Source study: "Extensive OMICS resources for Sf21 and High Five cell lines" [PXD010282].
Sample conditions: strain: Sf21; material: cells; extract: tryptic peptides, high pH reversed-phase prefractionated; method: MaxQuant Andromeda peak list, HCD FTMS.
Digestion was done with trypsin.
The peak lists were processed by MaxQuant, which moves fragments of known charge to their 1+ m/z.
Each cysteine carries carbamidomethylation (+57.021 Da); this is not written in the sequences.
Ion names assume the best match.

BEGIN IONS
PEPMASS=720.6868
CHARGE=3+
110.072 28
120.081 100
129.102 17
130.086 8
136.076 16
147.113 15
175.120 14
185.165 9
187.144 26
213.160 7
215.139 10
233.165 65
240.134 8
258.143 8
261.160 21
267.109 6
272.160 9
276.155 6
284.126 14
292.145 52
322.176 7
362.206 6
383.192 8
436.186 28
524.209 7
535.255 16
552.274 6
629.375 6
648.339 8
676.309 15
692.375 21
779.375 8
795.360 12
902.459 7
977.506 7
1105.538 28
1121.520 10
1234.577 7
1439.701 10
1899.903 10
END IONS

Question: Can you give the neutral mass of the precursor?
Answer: 2159.039 Da, obtained as 3 × (m/z − 1.00728).

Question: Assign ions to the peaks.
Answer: y1 +K = 147.113; y2 +E = 276.155; y3 +C = 436.186; y4 +V = 535.255; y5 +L = 648.339; y6 +M = 779.375; y9 +PTQ = 1105.538; y10 +E = 1234.577; y17 = 1899.903; b2 +FL = 261.160; b3 +T = 362.206; y1-H2O = 129.102; y1-NH3 = 130.086; y2-H2O = 258.143; a2 = 233.165; int(LV-CO) = 185.165; int(LT-CO) = 187.144; int(LV) = 213.160; int(LT) = 215.139; int(HE) = 267.109; int(LTG) = 272.160; imm(H) = 110.072; imm(F) = 120.081

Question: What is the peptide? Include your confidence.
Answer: FLTGLAADHEPTQMLVCEK
Probability: 0.99